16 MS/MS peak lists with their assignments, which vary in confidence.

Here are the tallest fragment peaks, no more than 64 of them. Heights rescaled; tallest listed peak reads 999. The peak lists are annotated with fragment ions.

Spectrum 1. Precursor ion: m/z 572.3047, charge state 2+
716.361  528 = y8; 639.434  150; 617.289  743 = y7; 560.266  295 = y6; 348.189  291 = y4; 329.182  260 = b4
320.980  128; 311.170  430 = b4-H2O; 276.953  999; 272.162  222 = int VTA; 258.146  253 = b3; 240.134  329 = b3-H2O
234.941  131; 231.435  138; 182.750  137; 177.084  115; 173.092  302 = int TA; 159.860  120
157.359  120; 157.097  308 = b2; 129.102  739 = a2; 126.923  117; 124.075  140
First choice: GVTAVVGPN[Deamidated]GSGK [firm, 98%]
Chemical formula: C48H82N14O18
Error: +1.5 ppm
Bonds covered: 7 of 12
Precursor neutral mass: 1142.595 Da

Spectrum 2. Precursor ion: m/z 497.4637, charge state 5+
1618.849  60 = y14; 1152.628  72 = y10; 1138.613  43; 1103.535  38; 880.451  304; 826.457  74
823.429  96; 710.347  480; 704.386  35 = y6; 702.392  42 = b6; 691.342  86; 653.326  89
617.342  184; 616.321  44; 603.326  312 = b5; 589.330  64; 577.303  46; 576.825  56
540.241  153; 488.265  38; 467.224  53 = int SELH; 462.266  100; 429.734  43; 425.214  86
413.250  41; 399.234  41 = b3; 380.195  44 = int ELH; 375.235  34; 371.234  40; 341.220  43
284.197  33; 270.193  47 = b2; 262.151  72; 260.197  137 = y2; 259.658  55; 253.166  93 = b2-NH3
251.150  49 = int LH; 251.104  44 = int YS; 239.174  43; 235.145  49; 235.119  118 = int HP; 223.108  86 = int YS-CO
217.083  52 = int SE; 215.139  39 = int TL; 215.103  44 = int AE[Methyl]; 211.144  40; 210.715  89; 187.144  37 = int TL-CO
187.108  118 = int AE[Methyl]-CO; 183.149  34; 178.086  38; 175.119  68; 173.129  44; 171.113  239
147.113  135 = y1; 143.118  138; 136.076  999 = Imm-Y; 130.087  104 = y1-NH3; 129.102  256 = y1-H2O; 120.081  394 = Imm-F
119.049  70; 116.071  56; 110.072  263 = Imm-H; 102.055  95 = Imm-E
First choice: IREFGVYSELHPHTLTAE[Methyl]EIK [speculative, 15%]; IREFGVYSELHPHTLTAEE[Methyl]IK [speculative, 5%]; IREFGVYSE[Methyl]LHPHTLTAEEIK [speculative, 5%]
The peaks do not settle the modification site.
Precursor neutral mass: 2482.282 Da

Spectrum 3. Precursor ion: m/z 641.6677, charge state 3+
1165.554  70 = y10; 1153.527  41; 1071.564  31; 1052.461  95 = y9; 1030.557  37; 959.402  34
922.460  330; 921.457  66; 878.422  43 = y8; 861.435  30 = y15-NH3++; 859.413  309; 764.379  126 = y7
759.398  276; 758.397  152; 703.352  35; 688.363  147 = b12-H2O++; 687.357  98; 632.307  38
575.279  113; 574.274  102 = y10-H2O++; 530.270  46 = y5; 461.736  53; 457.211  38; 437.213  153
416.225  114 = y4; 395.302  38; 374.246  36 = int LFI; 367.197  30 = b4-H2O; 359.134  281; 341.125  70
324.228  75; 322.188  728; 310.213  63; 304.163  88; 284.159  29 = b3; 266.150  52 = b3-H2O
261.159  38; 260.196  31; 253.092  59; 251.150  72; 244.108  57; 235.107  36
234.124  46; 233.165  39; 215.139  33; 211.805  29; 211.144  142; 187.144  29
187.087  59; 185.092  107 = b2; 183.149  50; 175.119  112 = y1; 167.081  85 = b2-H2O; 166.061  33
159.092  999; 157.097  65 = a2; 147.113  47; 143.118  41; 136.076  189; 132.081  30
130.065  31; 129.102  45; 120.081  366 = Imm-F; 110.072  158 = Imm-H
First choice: PSVTLFILC[+71.0371]NPHNPSGR [good, 90%]
Precursor neutral mass: 1921.981 Da

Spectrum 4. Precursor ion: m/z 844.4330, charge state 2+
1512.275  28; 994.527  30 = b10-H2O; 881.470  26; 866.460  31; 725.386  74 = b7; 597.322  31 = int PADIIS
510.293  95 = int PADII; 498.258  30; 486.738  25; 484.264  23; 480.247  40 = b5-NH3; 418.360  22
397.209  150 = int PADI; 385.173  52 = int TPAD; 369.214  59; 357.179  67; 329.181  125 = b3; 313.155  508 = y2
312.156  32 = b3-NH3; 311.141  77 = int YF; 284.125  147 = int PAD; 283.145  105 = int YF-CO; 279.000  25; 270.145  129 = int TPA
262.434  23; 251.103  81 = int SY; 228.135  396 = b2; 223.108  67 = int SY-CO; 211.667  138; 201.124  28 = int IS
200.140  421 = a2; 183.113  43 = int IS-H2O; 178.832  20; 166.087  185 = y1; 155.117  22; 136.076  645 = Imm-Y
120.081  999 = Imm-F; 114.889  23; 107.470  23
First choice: NITPADIISSISYFF [good, 85%]
Chemical formula: C80H118N16O24
Error: +0.6 ppm
Bonds covered: 5 of 14
Precursor neutral mass: 1686.851 Da
Peptide ends: one end was not made by the enzyme

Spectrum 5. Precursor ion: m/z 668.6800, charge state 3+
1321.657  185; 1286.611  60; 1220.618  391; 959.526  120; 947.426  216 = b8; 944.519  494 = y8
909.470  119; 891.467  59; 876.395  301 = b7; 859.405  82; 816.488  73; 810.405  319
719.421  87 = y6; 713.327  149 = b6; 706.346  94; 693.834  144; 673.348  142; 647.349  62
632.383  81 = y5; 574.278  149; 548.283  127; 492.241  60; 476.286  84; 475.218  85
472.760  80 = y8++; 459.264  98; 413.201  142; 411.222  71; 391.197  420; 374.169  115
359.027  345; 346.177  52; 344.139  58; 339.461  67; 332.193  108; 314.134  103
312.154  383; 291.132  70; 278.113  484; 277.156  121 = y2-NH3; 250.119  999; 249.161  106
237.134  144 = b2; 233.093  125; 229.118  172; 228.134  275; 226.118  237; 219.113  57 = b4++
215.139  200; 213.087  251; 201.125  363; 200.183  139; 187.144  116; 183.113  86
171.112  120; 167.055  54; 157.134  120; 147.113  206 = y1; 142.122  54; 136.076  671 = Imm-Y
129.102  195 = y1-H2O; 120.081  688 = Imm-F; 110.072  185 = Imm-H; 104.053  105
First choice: VHE[Methyl]GEFYALPQSPQLFK [tentative, 45%]; VHEGE[Methyl]FYALPQSPQLFK [tentative, 40%]
The peaks do not settle the modification site.
Precursor neutral mass: 2003.018 Da

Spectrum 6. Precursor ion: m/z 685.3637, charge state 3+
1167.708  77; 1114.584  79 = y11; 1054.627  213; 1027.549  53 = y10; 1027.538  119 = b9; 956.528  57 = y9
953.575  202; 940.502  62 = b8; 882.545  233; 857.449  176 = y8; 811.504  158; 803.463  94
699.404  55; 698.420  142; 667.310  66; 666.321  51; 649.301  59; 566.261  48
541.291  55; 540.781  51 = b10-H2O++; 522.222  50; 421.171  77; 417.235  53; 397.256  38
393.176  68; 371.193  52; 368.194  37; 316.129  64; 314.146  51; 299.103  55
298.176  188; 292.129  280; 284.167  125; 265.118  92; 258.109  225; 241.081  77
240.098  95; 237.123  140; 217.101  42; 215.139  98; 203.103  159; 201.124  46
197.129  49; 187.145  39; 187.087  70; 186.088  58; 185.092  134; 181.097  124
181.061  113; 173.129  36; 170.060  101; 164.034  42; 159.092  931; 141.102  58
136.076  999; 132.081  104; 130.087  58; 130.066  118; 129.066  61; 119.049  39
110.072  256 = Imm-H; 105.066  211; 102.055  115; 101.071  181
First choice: RFDLSALHSAVSAGE[Methyl]PLNR [speculative, 35%]
Precursor neutral mass: 2053.069 Da

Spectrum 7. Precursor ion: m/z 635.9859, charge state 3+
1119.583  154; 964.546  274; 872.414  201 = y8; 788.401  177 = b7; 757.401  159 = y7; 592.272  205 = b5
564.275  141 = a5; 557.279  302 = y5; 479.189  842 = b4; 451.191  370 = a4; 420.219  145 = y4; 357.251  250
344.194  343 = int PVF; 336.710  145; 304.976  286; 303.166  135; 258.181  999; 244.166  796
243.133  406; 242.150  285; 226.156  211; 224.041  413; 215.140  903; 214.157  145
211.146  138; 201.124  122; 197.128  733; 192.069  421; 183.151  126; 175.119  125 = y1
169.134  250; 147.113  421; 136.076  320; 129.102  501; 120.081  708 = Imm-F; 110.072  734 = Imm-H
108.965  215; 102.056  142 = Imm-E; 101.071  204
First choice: Q[Ammonia-loss]ETHLPVFVDVTHSTGR [fair, 70%]
Precursor neutral mass: 1904.936 Da

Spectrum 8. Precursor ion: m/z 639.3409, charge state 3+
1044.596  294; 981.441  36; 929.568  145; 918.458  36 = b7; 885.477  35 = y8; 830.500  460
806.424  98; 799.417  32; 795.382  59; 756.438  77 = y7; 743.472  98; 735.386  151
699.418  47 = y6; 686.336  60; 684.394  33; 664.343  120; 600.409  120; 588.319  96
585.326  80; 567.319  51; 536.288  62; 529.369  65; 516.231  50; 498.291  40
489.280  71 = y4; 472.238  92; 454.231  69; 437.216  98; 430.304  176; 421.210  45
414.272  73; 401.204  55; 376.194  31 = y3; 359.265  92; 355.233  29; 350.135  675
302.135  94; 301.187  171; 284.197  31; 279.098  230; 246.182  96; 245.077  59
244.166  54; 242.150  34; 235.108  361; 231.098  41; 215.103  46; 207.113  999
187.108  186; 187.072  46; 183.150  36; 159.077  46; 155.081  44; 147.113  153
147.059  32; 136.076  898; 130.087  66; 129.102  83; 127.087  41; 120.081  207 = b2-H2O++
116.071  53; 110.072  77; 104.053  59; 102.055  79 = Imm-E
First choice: KQELE[Methyl]FELEGPIISNR [speculative, 15%]; KQELEFE[Methyl]LEGPIISNR [speculative, 15%]; KQE[Methyl]LEFELEGPIISNR [speculative, 10%]
The peaks do not settle the modification site.
Precursor neutral mass: 1915.001 Da

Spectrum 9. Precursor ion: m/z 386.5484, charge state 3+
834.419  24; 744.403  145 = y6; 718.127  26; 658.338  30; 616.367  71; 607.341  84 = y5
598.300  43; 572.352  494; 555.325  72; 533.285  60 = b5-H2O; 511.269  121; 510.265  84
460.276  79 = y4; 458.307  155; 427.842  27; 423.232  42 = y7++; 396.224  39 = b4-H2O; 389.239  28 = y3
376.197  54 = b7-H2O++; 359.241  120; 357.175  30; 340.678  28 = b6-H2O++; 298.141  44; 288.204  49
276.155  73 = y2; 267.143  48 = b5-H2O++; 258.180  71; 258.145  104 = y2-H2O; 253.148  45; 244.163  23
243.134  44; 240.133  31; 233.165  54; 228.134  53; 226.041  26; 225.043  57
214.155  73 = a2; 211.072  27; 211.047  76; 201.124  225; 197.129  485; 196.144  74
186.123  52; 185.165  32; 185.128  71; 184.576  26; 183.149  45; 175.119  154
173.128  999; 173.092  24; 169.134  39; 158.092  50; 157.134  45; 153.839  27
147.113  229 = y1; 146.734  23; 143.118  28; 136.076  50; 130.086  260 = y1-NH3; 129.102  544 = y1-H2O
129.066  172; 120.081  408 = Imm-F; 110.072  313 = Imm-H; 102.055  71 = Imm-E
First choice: QIATHFALEK [firm, 99%]
Chemical formula: C53H84N14O15
Error: -0.6 ppm
Bonds covered: 7 of 9
Precursor neutral mass: 1156.623 Da
Peptide ends: one end was not made by the enzyme

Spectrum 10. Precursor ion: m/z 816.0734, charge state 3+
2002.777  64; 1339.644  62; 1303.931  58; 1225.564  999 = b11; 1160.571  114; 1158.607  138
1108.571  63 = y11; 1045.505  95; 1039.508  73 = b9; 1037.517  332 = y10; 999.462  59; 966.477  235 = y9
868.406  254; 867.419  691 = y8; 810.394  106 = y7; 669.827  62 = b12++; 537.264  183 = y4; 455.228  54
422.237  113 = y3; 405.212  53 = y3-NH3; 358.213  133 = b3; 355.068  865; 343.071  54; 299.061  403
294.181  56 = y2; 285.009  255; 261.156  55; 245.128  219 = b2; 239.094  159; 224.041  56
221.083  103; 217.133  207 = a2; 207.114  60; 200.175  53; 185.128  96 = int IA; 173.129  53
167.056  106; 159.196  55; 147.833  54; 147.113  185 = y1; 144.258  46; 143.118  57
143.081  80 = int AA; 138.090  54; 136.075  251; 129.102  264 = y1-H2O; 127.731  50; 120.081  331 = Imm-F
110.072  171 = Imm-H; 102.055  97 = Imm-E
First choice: PFILGHEC[+71.0371]AGEIAAVGSSVDQFK [good, 90%]
Precursor neutral mass: 2445.198 Da

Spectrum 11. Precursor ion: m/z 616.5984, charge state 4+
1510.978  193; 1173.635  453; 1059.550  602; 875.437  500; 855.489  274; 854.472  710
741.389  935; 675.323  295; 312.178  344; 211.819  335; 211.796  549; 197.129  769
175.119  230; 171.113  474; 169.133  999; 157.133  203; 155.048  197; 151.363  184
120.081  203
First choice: no peptide assigned
Precursor neutral mass: 2462.364 Da

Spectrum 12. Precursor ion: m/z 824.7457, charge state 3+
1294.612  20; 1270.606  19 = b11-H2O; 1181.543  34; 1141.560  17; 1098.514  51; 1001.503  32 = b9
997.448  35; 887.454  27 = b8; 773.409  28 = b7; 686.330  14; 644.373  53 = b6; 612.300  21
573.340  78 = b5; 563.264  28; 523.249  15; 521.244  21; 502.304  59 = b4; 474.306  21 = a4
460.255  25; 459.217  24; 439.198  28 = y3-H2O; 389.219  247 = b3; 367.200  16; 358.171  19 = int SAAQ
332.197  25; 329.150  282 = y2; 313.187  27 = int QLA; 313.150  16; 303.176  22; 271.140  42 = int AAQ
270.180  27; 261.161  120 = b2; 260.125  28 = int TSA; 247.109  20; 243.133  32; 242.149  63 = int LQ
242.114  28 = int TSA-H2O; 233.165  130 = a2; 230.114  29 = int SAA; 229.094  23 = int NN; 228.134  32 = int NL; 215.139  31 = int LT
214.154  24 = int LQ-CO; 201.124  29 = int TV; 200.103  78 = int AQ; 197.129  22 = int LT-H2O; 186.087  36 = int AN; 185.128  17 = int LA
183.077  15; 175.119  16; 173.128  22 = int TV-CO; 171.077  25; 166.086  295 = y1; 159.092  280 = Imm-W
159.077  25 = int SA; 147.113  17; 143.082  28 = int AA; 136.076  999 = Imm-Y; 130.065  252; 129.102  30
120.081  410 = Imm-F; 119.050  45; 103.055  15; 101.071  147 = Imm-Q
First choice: FLQLAAENNWTVANLTSAAQYF [good, 90%]
Chemical formula: C114H166N28O34
Error: +1.3 ppm
Bonds covered: 10 of 21
Precursor neutral mass: 2471.215 Da
Peptide ends: one end was not made by the enzyme

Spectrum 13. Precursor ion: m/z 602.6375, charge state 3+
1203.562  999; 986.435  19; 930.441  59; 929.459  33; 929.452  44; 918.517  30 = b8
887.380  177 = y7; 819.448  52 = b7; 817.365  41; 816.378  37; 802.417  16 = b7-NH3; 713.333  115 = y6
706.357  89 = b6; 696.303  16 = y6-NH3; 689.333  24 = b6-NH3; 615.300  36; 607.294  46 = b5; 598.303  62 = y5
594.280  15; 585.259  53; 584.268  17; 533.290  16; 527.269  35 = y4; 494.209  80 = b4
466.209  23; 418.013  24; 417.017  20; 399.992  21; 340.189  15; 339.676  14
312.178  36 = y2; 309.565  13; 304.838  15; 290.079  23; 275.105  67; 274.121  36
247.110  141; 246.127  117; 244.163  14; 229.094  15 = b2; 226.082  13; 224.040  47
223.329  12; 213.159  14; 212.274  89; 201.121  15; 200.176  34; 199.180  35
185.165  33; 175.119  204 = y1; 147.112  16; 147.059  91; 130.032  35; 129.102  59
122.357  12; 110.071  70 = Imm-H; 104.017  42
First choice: NNQHIVLVC[+71.0371]DANTHR picked at isotope +1 [good, 90%]
Precursor neutral mass: 1804.891 Da (M+1 peak)

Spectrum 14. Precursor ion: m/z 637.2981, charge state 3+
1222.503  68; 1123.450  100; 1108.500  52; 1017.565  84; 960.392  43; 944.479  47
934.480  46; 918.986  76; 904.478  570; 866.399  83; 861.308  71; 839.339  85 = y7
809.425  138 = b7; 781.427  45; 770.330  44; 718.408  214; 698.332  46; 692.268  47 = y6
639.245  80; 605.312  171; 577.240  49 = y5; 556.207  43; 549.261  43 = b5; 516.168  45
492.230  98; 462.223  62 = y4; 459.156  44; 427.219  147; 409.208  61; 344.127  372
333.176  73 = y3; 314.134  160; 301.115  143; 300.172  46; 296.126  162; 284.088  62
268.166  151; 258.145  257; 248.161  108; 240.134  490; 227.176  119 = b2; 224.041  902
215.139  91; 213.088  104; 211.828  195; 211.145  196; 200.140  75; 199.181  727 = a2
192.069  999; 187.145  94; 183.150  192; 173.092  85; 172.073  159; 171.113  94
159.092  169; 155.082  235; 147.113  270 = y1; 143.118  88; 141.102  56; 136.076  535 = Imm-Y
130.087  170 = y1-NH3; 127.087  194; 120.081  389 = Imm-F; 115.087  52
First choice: IIGNEFIYVFDDEADK with a sodium ion in place of a proton (+21.982 Da); the site is not settled [fair, 75%]
Precursor neutral mass: 1908.872 Da

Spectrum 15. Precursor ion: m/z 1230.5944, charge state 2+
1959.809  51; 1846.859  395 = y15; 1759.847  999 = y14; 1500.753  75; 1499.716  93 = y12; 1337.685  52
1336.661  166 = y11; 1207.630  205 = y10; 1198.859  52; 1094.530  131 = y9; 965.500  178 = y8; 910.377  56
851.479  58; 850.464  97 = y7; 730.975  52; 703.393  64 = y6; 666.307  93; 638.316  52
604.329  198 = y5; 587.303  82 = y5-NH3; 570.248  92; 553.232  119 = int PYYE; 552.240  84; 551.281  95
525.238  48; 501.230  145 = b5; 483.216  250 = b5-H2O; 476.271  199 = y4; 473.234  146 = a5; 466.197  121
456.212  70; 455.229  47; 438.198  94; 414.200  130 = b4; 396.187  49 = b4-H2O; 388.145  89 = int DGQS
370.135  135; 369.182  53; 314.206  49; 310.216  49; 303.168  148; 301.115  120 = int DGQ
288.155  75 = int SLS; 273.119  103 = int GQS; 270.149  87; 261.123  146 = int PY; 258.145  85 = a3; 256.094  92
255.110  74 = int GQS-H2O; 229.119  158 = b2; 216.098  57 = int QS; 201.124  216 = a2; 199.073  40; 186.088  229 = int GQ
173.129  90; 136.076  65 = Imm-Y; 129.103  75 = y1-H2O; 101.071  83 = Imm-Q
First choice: LDGQSLSPYYELEDFVQSLEK [firm, 99%]
Chemical formula: C111H166N24O39
Error: -0.1 ppm
Bonds covered: 14 of 20
Precursor neutral mass: 2459.174 Da

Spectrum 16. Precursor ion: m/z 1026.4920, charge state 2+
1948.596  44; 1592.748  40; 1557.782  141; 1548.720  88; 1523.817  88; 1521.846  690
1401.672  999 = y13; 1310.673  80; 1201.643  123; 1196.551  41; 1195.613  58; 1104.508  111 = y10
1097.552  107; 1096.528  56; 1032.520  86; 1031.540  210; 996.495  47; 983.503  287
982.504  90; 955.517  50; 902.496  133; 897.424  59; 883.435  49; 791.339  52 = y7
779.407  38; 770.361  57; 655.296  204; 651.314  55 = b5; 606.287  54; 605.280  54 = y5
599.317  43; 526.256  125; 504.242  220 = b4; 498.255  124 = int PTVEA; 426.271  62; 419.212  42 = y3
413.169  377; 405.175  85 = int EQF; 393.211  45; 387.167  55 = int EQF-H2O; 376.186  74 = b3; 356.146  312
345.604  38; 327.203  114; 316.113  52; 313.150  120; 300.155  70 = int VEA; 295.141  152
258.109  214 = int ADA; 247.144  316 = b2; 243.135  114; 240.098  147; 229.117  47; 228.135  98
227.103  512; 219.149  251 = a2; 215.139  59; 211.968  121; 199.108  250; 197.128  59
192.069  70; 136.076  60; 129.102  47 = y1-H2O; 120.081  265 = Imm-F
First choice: FVEQFPTVEALADADE[Methyl]EK [speculative, 20%]; FVEQFPTVEALADADEE[Methyl]K [speculative, 20%]
The peaks do not settle the modification site.
Precursor neutral mass: 2050.969 Da

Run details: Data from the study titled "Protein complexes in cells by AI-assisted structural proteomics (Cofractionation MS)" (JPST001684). The sample material stems from Bacillus subtilis subsp. subtilis str. 168. Digestion of the proteins employed trypsin. Instrument | Q Exactive.